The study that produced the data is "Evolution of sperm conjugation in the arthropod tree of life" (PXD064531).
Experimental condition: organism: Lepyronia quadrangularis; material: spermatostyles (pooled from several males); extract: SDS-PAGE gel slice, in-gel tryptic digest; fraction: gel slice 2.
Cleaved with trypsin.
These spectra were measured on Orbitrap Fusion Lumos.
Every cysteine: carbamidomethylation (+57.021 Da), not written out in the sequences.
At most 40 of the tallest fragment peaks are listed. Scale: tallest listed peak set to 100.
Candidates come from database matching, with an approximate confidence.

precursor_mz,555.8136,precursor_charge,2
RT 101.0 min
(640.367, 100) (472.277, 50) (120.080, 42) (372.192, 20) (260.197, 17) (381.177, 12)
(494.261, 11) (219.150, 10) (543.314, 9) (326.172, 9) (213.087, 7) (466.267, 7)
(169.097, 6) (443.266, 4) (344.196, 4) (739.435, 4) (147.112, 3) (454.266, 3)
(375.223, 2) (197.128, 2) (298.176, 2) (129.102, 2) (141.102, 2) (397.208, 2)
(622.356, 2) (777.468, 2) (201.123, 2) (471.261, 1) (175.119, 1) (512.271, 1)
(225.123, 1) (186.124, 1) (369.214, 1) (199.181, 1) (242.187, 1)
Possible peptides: {"[Gln->pyro-Glu]-QIFVPAPDIK": "99%"}
Mods: cyclisation to pyroglutamate on the N-terminus
Chemical formula: C54H83N11O14
Theoretical neutral mass: 1109.6121 Da
Error: +0.5 ppm
Matched intensity: 92%
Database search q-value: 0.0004
Precursor neutral mass: 1109.613 Da
Residues the ladder does not order: Q1-I2
What each peak is: y1 (147.112), y2 (260.197), y3 (375.223), y4 (472.277), y5 (543.314), y6 (640.367), y7 (739.435), b2 (225.123), b3 (372.192), b4 (471.261), y1-H2O (129.102), y2-H2O (242.187), y4-H2O (454.266), y6-H2O (622.356), a2 (197.128), a3 (344.196), a4 (443.266), PA-CO internal (141.102), PA internal (169.097), PD internal (213.087), PDI internal (326.172), PAPD internal (381.177), APDI internal (397.208), PAPDI internal (494.261), imm(F) (120.080)